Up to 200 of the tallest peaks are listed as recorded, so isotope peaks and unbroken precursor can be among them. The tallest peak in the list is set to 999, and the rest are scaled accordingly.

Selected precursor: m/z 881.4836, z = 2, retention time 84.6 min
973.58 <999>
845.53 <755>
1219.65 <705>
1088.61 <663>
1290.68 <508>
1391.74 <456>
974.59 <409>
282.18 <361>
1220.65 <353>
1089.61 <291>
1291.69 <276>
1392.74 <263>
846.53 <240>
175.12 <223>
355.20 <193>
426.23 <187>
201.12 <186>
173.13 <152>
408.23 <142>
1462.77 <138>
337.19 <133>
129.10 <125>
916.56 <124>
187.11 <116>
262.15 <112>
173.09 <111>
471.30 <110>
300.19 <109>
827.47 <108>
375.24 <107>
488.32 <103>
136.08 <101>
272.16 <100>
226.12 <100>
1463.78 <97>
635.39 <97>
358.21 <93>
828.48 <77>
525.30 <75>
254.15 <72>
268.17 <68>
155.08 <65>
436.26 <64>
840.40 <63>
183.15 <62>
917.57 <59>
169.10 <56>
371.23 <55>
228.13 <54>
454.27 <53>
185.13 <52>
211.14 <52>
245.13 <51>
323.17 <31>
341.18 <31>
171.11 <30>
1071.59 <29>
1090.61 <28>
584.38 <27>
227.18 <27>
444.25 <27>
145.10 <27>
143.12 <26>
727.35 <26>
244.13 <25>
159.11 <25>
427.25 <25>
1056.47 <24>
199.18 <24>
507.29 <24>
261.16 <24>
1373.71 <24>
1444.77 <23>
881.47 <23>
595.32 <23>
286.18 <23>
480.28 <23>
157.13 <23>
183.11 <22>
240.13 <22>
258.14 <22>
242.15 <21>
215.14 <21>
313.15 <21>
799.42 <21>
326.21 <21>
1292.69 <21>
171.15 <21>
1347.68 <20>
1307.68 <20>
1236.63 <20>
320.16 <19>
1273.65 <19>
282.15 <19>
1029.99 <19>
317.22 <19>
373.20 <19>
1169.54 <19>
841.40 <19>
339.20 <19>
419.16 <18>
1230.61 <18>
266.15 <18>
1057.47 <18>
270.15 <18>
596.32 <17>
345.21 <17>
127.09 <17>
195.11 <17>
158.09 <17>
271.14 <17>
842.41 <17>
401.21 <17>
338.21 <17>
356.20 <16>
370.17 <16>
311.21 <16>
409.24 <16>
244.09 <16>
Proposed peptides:
  VSLATAMDGAPIFLISR	99%
Modified residues: none; Theoretical neutral mass: 1760.9495 Da; Precursor mass error: +1.8 ppm; Intensity explained: 80%; Protein: Uncharacterized protein (HYPDE_25138, N0B3B6); Position in protein: 47-63; Observed mass: 1760.953 Da; Order taken from the database: V1-S2, P11-I12, F13-L14
What each peak is:
| m/z | ion |
|---|---|
| 145.10 | internal-AT-CO |
| 155.08 | internal-AT-H2O |
| 157.13 | internal-LA-CO |
| 158.09 | y1-NH3 |
| 159.11 | a2 |
| 169.10 | b2-H2O |
| 173.09 | internal-AT |
| 173.13 | internal-SL-CO |
| 175.12 | y1 |
| 183.11 | internal-SL-H2O |
| 183.15 | internal-PI-CO |
| 185.13 | internal-LA |
| 187.11 | b2 |
| 199.18 | internal-LI-CO |
| 201.12 | internal-SL |
| 211.14 | internal-PI |
| 226.12 | internal-GAP |
| 227.18 | internal-LI |
| 244.09 | internal-DGA |
| 244.13 | internal-ATA |
| 245.13 | y2-NH3 |
| 254.15 | internal-SLA-H2O |
| 261.16 | internal-IF |
| 262.15 | y2 |
| 268.17 | internal-LAT-H2O |
| 272.16 | internal-SLA |
| 282.18 | b3-H2O |
| 286.18 | internal-LAT |
| 300.19 | b3 |
| 339.20 | internal-GAPI |
| 358.21 | y3-NH3 |
| 371.23 | b4 |
| 375.24 | y3 |
| 419.16 | internal-TAMD |
| 454.27 | b5-H2O |
| 471.30 | internal-PIFL |
| 525.30 | b6-H2O |
| 584.38 | internal-PIFLI |
| 635.39 | y5 |
| 845.53 | y7 |
| 846.53 | y7 isotope |
| 916.56 | y8 |
| 917.57 | y8 isotope |
| 973.58 | y9 |
| 974.59 | y9 isotope |
| 1071.59 | y10-NH3 |
| 1088.61 | y10 |
| 1089.61 | y10 isotope |
| 1090.61 | y10 2nd isotope |
| 1219.65 | y11 |
| 1220.65 | y11 isotope |
| 1273.65 | y12-NH3 |
| 1290.68 | y12 |
| 1291.69 | y12 isotope |
| 1292.69 | y12 2nd isotope |
| 1373.71 | y13-H2O |
| 1391.74 | y13 |
| 1392.74 | y13 isotope |
| 1444.77 | y14-H2O |
| 1462.77 | y14 |
| 1463.78 | y14 isotope |

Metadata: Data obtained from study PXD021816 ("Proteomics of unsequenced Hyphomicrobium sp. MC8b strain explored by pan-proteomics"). The sample material stems from Hyphomicrobium sp. MC8b. Sample conditions: strain: MC8b; material: cells; medium: mineral minimal medium; time: exponential phase; genome: PRJEB40967. The protein sample was treated with trypsin for digestion. MS used: Q Exactive HF.